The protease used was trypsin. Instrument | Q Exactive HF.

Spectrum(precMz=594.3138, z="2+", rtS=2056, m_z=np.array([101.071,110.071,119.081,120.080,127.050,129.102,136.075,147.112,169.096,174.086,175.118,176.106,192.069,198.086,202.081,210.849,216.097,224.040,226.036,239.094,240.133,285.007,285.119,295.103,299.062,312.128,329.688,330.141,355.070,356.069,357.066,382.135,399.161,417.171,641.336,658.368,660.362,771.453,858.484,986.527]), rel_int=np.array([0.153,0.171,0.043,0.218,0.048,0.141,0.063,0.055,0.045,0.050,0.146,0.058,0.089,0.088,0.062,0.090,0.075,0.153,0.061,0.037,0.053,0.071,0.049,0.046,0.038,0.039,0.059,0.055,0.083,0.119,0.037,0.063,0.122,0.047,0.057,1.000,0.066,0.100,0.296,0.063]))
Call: NSQSIPAAMLR (0.99)
Mods: none
Elemental formula: C49H86N16O16S
Precursor mass error: +0.2 ppm
Intensity explained: 57%
Identified fragments: imm. Q = 101.071; int PA = 169.096; a2+ = 174.086; y1+ = 175.118; int SQ-H2O = 198.086; b2+ = 202.081; int SQ = 216.097; int PAA = 240.133; b3-H2O+ = 312.128; y6++ = 329.688; b3+ = 330.141; b4-H2O+ = 399.161; b4+ = 417.171; y6-NH3+ = 641.336; y6+ = 658.368; y7+ = 771.453; y8+ = 858.484